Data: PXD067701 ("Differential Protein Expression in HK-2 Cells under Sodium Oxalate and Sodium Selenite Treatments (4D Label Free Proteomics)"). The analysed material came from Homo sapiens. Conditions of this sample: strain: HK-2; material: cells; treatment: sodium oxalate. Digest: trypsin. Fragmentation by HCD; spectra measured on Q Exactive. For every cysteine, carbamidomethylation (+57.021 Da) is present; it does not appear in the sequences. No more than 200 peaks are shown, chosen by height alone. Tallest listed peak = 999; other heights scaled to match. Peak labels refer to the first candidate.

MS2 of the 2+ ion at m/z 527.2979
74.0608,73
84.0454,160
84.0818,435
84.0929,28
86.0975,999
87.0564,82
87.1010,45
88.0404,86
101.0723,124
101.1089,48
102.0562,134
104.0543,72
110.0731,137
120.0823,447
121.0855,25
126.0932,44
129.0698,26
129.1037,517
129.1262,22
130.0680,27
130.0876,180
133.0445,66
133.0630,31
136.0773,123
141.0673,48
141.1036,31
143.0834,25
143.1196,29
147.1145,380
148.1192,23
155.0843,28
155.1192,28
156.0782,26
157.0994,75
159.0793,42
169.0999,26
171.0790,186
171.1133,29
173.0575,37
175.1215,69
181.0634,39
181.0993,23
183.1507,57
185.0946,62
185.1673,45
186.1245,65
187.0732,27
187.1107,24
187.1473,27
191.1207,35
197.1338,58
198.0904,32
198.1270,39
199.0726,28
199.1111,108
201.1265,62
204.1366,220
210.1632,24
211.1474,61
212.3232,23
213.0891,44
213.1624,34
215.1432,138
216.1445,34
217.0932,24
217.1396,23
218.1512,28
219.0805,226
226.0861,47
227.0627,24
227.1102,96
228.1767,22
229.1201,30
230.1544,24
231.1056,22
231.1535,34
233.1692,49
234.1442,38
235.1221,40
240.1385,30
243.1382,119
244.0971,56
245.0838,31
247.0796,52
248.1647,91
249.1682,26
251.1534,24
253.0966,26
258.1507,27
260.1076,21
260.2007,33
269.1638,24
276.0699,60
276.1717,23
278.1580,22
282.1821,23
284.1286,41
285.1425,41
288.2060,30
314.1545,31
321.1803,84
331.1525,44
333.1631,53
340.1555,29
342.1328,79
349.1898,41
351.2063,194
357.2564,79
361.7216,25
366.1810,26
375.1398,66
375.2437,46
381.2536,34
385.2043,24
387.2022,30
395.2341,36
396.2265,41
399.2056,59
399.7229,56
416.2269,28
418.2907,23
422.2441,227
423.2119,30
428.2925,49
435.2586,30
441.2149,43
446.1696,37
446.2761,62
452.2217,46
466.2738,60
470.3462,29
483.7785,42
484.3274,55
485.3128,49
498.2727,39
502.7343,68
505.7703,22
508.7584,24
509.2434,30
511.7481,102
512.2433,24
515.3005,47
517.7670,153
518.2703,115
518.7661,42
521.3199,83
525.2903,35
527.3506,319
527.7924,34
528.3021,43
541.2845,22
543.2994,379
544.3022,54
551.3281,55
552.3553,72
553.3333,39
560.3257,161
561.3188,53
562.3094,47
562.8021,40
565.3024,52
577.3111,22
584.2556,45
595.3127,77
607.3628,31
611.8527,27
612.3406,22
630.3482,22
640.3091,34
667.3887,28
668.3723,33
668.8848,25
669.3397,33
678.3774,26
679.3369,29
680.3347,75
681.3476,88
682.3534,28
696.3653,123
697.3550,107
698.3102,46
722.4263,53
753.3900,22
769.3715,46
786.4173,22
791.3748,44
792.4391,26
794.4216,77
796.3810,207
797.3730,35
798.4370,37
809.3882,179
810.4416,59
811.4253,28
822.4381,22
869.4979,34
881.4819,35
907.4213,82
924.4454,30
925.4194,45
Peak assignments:
* 147.1145 = y1 +K
* 260.2007 = y2 +L
* 357.2564 = y3 +P
* 470.3462 = y4 +I
* 722.4263 = y6 +HD
* 361.7216 = y6²⁺
* 869.4979 = y7 +F
* 435.2586 = y7²⁺
* 483.7785 = y8²⁺ +P
* 185.0946 = b2 +SP
* 584.2556 = b5 +FHD
* 129.1037 = y1-H2O
* 130.0876 = y1-NH3
* 314.1545 = b3-H2O
* 679.3369 = b6-H2O
* 157.0994 = a2
* 366.1810 = internal HDI
* 84.0818 = imm. K-NH3
* 86.0975 = imm. L/I
* 88.0404 = imm. D
* 101.1089 = imm. K
* 110.0731 = imm. H
* 120.0823 = imm. F
* 87.1010 = imm. L/I+i
* 121.0855 = imm. F+i
* 148.1192 = y1+i
First choice: SPFHDIPLK
Confidence in the match: 70%
Competing matches: other (30%)
Measured neutral mass: 1052.581 Da